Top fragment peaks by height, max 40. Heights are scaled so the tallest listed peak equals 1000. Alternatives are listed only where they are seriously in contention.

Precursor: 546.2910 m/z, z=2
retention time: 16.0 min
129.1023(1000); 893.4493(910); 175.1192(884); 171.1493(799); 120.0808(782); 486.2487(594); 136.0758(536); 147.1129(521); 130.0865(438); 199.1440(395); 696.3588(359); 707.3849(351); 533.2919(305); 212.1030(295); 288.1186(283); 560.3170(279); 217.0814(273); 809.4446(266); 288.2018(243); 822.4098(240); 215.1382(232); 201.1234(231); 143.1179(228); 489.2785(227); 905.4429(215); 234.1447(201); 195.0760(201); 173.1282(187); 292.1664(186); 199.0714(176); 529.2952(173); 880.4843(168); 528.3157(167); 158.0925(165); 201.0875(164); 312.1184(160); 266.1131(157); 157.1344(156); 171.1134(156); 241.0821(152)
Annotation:
175.1192: y1
489.2785: y5
560.3170: y6
707.3849: y7
822.4098: y8
893.4493: y9
199.1440: b2
158.0925: y1-NH3
171.1493: a2
120.0808: Imm-F
ID: VVADFAAAATR 0.90
Mods: none; Precursor mass error: -8.8 ppm; Share of listed intensity explained: 37%; Backbone bonds with an ion: 6 of 10; Precursor neutral mass: 1090.567 Da; Residues the ladder does not order: A7-T10

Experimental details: The proteins underwent trypsin digestion. Fragmentation by HCD; spectra measured on Q Exactive HF.